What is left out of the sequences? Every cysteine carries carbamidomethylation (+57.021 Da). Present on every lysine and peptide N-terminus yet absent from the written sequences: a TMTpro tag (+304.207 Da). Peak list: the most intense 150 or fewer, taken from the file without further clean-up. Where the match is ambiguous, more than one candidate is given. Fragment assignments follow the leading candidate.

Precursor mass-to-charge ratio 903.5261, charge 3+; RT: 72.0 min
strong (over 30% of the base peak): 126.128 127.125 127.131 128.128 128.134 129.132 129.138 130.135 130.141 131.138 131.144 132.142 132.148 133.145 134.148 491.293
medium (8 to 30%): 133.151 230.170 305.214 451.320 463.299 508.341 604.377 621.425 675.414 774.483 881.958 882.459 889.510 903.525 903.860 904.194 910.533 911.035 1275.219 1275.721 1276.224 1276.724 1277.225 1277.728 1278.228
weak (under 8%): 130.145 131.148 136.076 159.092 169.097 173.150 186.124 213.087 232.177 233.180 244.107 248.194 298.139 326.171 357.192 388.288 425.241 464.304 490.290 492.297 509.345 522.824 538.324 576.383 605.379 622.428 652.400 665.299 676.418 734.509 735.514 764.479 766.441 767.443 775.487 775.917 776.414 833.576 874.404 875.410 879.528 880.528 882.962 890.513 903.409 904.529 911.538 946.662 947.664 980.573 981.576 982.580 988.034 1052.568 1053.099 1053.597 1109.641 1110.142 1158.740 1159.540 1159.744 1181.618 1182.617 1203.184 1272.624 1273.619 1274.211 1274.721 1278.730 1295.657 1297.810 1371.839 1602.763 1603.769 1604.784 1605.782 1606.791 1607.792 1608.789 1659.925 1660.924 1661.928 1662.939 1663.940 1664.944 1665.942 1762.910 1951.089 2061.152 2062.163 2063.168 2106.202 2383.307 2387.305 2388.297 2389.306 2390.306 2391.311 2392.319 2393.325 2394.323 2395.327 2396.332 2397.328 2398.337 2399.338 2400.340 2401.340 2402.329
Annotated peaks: 451.320 is y1; 508.341 is y2; 621.425 is y3; 734.509 is y4; 833.576 is y5; 946.662 is y6; 1158.740 is y8; 764.479 is y11^2; 910.533 is y13^2; 1053.099 is y16^2; 1109.641 is y17^2; 491.293 is b1; 604.377 is b2; 675.414 is b3; 774.483 is b4; 889.510 is b5; 1052.568 is b6; 1181.618 is b7; 1295.657 is b8; 775.917 is b10^2; 1762.910 is b12; 881.958 is b12^2; 988.034 is b14^2; 1297.810 is y9-17; 463.299 is a1; 576.383 is a2; 903.525 is parent^3; 213.087 is internal PD; 326.171 is internal PDI; 425.241 is internal PDIV; 538.324 is internal PDIVL; 136.076 is imm. Y; 159.092 is imm. W; 305.214 is intact tag; 126.128 is reporter ion; 127.125 is reporter ion; 127.131 is reporter ion; 128.128 is reporter ion; 128.134 is reporter ion; 129.132 is reporter ion; 129.138 is reporter ion; 130.135 is reporter ion; 130.141 is reporter ion; 130.145 is reporter ion; 131.138 is reporter ion; 131.144 is reporter ion; 131.148 is reporter ion; 132.142 is reporter ion; 132.148 is reporter ion; 133.145 is reporter ion; 133.151 is reporter ion; 134.148 is reporter ion; 464.304 is a1 isotope; 492.297 is b1 isotope; 509.345 is y2 isotope; 605.379 is b2 isotope; 622.428 is y3 isotope; 676.418 is b3 isotope; 735.514 is y4 isotope; 775.487 is b4 isotope; 776.414 is b10^2 isotope; 882.459 is b12^2 isotope; 882.962 is b12^2 2nd isotope; 890.513 is b5 isotope; 903.860 is parent^3 isotope; 904.194 is parent^3 2nd isotope; 904.529 is parent^3 3rd isotope; 911.035 is y13^2 isotope; 911.538 is y13^2 2nd isotope; 947.664 is y6 isotope; 1053.597 is y16^2 isotope; 1110.142 is y17^2 isotope; 1159.744 is y8 isotope; 1182.617 is b7 isotope
Proposed peptide: WLAVDYENVRPDIVLLGK [near certain, 99%]
Modifications: only the fixed ones; Formula: C114[13C]14H204N26[15N]4O33; Theoretical neutral mass: 2707.5558 Da; Precursor error: +0.2 ppm; Cleavages seen: 15 of 17; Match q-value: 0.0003; Protein: Ornithine aminotransferase, mitochondrial (OAT, P04181); Position in protein: 275-292; Neutral mass: 2707.556 Da

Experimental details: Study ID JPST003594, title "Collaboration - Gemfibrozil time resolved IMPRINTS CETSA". Biological source: Homo sapiens. Recorded for this sample: strain: PC3; fraction: 18. Cleaved with trypsin. Measured on Q Exactive (HCD).